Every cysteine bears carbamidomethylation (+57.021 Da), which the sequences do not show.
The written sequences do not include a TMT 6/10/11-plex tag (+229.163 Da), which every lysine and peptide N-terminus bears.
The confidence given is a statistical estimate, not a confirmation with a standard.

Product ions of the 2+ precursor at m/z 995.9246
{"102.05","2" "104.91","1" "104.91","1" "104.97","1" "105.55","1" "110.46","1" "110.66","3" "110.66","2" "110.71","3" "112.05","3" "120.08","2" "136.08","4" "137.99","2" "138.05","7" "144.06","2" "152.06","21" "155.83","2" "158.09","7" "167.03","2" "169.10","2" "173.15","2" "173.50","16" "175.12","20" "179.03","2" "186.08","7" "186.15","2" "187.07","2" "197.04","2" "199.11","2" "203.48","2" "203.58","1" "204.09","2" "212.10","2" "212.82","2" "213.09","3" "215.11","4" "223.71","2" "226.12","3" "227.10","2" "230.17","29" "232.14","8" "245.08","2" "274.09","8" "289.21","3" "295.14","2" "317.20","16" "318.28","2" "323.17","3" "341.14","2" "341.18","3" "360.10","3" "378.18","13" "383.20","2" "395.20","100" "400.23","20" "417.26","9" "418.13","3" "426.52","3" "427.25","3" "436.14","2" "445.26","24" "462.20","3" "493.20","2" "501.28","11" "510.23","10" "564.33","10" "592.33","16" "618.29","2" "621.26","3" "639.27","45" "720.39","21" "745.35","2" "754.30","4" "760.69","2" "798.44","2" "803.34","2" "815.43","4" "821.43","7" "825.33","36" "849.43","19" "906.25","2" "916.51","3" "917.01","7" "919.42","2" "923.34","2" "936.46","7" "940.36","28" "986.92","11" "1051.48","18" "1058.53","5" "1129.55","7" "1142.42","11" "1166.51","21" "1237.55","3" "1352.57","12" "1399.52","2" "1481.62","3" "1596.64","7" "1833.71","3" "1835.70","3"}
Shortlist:
1. SQFQESDDADEDYGR, very strong, 99%
Modified residues: only the fixed ones; Monoisotopic mass: 1989.8391 Da; Explained intensity: 72%; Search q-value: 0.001; Protein match: Nuclear ubiquitous casein and cyclin-dependent kinase substrate 1 (NUCKS1, Q9H1E3); Cleavage: one end was not made by the enzyme
Ions assigned:
- 102.05: immonium E
- 120.08: immonium F
- 136.08: immonium Y
- 158.09: y1-NH3
- 175.12: y1
- 187.07: internal-DA
- 215.11: y2-NH3
- 230.17: intact tag
- 232.14: y2
- 245.08: internal-DE
- 289.21: a1
- 317.20: b1
- 360.10: internal-DED
- 378.18: y3-NH3
- 395.20: y3
- 417.26: a2
- 427.25: b2-H2O
- 445.26: b2
- 493.20: y4-NH3
- 510.23: y4
- 564.33: a3
- 592.33: b3
- 621.26: y5-H2O
- 639.27: y5
- 720.39: b4
- 754.30: y6
- 821.43: a5
- 825.33: y7
- 849.43: b5
- 919.42: b6-NH3
- 923.34: y8-NH3
- 936.46: b6
- 940.36: y8
- 986.92: precursor-H2O^2
- 1051.48: b7
- 1142.42: y10
- 1166.51: b8
- 1237.55: b9
- 1352.57: b10
- 1399.52: y12
- 1481.62: b11
- 1596.64: b12

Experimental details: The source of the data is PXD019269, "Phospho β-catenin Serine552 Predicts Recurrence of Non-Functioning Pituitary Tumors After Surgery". Sample species: Homo sapiens. Experimental condition: material: pituitary tumour tissue; clinical group: non-functioning pituitary tumour; extract: TiO2 phosphopeptide enrichment; tmt channels: non-invasive/non-recurrent (126), invasive (127, 129), recurrent (130); fraction: bRPLC fraction 3. Enzyme used for proteolysis: trypsin. Spectra were recorded on LTQ Orbitrap using HCD fragmentation.